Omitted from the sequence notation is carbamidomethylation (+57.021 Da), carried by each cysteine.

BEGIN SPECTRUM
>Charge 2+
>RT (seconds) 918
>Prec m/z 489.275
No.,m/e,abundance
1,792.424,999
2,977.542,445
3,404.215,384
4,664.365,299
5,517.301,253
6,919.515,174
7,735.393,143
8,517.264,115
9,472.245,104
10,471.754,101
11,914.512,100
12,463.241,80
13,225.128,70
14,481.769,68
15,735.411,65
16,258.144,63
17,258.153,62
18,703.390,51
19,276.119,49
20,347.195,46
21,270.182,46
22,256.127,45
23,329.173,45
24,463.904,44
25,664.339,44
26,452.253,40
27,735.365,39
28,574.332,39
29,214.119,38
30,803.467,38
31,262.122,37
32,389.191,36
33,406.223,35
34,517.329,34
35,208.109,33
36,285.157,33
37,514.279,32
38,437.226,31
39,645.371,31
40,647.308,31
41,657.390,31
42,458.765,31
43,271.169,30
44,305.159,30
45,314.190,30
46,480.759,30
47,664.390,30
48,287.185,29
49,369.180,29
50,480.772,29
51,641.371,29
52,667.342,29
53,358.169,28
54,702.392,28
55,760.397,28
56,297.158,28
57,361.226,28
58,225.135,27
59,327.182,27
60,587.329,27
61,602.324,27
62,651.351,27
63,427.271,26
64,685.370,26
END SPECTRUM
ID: GKGAFLGAEK, confident, 99%
Modified residues: none
Formula: C44H72N12O13
Calculated monoisotopic mass: 976.5342 Da
Intensity explained: 54%
Bonds covered: 7 of 9
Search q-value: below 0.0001
Protein: Inositol-1-monophosphatase (suhB, Q9A3D5)
Protein's organism: Caulobacter vibrioides
Fragment assignments:
225.135: b3-18
258.144: y2-18
297.158: b4-17
347.195: y3
404.215: y4
452.253: y9-17^2
480.759: p-17^2
517.301: y5
574.332: b6
664.365: y6
685.370: b8-17
702.392: b8
735.411: y7
792.424: y8
977.542: p

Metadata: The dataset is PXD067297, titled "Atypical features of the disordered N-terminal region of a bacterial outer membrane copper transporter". The sample was prepared from Caulobacter vibrioides NA1000. Experimental condition: strain: NA1000; medium: PYE. The proteins were cleaved with trypsin. These spectra were measured on timsTOF Pro.